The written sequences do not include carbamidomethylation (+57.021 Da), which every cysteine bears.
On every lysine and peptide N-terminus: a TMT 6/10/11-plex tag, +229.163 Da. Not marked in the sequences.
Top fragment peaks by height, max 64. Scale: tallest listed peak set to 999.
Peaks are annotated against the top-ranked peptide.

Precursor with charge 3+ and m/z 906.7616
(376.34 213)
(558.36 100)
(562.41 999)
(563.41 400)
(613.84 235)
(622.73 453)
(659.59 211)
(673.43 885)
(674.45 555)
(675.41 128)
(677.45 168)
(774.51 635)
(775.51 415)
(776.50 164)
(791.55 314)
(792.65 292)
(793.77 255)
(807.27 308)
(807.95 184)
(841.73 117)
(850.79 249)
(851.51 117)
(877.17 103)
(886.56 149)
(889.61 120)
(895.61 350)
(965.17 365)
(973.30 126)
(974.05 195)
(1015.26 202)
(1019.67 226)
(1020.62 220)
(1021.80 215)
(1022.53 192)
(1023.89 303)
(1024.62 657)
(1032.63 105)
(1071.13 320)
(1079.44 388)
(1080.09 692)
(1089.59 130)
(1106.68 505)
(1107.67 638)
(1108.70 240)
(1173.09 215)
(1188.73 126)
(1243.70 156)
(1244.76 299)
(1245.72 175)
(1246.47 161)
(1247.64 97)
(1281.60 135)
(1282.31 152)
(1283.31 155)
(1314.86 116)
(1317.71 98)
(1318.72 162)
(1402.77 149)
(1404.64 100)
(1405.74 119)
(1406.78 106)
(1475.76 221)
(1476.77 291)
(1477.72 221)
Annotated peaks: 376.34 y1 +K, 562.41 y3 +GE, 677.45 y4 +D, 791.55 y5 +N, 1019.67 y7 +DL, 1106.68 y8 +S, 1243.70 y9 +H, 1314.86 y10 +A, 973.30 y16^2+, 1023.89 y17^2+ +T, 558.36 b3 +DNV, 673.43 b4 +D, 774.51 b5 +T, 1317.71 b10, 659.59 b10^2+, 1404.64 b11 +S, 1475.76 b12 +A, 807.27 b13^2+ +H, 850.79 b14^2+ +S, 1079.44 b18^2+, 1107.67 b19^2+ +G, 886.56 y6-H2O, 1089.59 y8-NH3, 563.41 y3 13C
Interpretation: DNVDTPCSQASAHSDLNDGEK
Reliability: 0.99
PTMs: only the fixed ones | Monoisotopic mass: 2717.2604 Da | Precursor mass error: +0.9 ppm | Intensity explained: 45% | Bonds covered: 13 of 20 | Taxon: Homo sapiens | Measured neutral mass: 2717.263 Da

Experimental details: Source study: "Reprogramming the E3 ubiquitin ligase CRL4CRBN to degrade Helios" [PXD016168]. Taxon: Homo sapiens. Sample details: run type: fraction series; strain: Jurkat; material: cells; health: T-cell acute lymphoblastic leukemia cell line; time: 4 hours; tmt channels: vehicle (DMSO) x3, ALV1 1 µM, ALV2 1 µM; fraction: 21. Digestion was done with trypsin. Recorded with CID fragmentation (instrument: Orbitrap Fusion Lumos). Expect fragment mass errors of up to 0.5 m/z.